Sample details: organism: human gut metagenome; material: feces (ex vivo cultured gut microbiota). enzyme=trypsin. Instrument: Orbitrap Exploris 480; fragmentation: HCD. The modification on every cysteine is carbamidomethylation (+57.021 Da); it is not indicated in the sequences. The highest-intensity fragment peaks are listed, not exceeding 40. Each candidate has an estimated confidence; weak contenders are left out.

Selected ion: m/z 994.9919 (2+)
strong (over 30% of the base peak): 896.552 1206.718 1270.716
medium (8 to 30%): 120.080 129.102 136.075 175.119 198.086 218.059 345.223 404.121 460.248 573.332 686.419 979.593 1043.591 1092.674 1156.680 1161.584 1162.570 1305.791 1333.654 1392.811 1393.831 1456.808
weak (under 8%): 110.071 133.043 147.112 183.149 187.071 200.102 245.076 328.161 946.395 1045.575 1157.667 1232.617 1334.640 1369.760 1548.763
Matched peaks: y1 = 175.119 | y3 = 345.223 | y4 = 460.248 | y5 = 573.332 | y6 = 686.419 | y8 = 896.552 | y9 = 1043.591 | y10 = 1156.680 | y11 = 1270.716 | y12 = 1369.760 | y13 = 1456.808 | b2 = 218.059 | b4 = 404.121 | b9 = 946.395 | y9-CH4SO = 979.593 | y10-CH4SO = 1092.674 | y11-CH4SO = 1206.718 | y12-CH4SO = 1305.791 | y13-CH4SO = 1392.811 | AD internal = 187.071 | DE internal = 245.076 | immonium C(cam) = 133.043
Candidates:
  GCADESVNLM(+15.99)PLILDAVR (0.99)
PTMs: oxidation on M10
Calculated monoisotopic mass: 1987.9707 Da
Explained intensity: 71%
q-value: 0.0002
Precursor neutral mass: 1987.969 Da